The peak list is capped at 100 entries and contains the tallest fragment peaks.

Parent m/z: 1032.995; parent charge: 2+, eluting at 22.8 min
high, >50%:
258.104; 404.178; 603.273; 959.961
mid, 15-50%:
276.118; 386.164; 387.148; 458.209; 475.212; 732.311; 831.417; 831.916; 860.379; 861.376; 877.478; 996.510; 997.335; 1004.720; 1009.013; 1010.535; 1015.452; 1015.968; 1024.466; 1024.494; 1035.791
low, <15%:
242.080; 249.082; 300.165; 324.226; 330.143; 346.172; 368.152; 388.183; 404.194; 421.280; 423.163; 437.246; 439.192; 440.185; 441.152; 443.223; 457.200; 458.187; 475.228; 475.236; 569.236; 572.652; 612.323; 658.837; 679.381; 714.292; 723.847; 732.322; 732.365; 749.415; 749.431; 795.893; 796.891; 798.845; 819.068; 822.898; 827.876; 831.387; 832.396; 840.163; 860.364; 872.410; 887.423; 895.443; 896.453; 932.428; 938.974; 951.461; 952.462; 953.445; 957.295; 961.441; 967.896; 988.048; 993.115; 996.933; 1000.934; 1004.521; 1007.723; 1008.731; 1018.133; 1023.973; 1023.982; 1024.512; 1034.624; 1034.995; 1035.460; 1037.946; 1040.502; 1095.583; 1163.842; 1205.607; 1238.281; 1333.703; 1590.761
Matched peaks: [(276.118, "y(2)+ +EQ"), (404.178, "y(3)+ +Q"), (475.212, "y(4)+ +A"), (603.273, "y(5)+ +Q"), (732.311, "y(6)+ +E"), (860.379, "y(7)+ +Q"), (324.226, "b(3)+ +LPL"), (421.280, "b(4)+ +P"), (749.415, "b(7)+ +EQA"), (877.478, "b(8)+ +Q"), (1205.607, "b(11)+ +EQA"), (1590.761, "b(14)+ +QEQ"), (258.104, "y(2)-H2O+"), (386.164, "y(3)-H2O+"), (387.148, "y(3)-NH3+"), (457.200, "y(4)-H2O+"), (458.187, "y(4)-NH3+"), (714.292, "y(6)-H2O+"), (1023.982, "prec-H2O++"), (1024.494, "prec-NH3++")]
Putative peptide: LPLPEQAQEQAQEQAQEQ [99%]
Calculated monoisotopic mass: 2063.9760 Da | Share of listed intensity explained: 34% | Cleavages seen: 10 of 17 | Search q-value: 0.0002 | Protein: Apolipoprotein A-IV (Apoa4, P06728) | Precursor neutral mass: 2063.975 Da

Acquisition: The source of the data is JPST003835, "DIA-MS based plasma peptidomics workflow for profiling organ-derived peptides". Organism(s): Mus musculus. Sample conditions: material: kidney; extract: endogenous peptide extract. Which protease was used? None; the peptides were measured undigested. Acquisition instrument: timsTOF HT.